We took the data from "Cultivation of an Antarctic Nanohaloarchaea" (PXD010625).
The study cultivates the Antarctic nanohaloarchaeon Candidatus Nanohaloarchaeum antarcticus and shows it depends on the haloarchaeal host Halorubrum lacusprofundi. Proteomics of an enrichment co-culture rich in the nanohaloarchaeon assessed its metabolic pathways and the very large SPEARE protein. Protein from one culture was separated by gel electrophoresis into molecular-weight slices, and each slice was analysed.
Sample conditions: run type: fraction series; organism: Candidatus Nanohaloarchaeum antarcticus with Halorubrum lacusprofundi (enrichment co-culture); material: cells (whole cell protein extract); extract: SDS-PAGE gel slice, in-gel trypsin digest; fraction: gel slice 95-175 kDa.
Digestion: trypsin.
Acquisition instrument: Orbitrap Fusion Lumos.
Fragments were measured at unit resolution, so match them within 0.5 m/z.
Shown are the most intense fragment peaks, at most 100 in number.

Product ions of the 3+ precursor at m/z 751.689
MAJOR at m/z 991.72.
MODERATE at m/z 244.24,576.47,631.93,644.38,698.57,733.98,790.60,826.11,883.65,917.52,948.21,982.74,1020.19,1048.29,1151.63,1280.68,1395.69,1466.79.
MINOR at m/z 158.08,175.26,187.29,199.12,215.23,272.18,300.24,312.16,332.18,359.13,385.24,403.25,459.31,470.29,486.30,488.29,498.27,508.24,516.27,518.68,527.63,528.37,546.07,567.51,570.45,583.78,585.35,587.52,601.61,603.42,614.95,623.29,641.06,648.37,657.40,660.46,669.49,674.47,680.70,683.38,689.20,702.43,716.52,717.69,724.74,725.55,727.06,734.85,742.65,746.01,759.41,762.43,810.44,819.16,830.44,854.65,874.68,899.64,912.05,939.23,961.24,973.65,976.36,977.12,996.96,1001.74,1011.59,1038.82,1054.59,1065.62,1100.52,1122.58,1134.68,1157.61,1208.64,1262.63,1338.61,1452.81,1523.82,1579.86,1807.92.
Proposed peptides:
#1 [+57.0215]-TLSEDALADEPHSADGKFHR, 70%
Neutral mass: 2252.045 Da
Marked peaks:
- 175.26: y1
- 312.16: y2
- 459.31: y3
- 587.52: y4
- 644.38: y5
- 759.41: y6
- 830.44: y7
- 917.52: y8
- 1054.59: y9
- 1151.63: y10
- 576.47: y10^2
- 1280.68: y11
- 641.06: y11^2
- 1395.69: y12
- 698.57: y12^2
- 1466.79: y13
- 733.98: y13^2
- 1579.86: y14
- 790.60: y14^2
- 826.11: y15^2
- 883.65: y16^2
- 948.21: y17^2
- 991.72: y18^2
- 1048.29: y19^2
- 272.18: b2
- 359.13: b3
- 488.29: b4
- 603.42: b5
- 674.47: b6
- 1262.63: y11-H2O
- 631.93: y11-H2O^2
- 982.74: y18-H2O^2
- 470.29: b4-H2O
- 585.35: b5-H2O
- 244.24: a2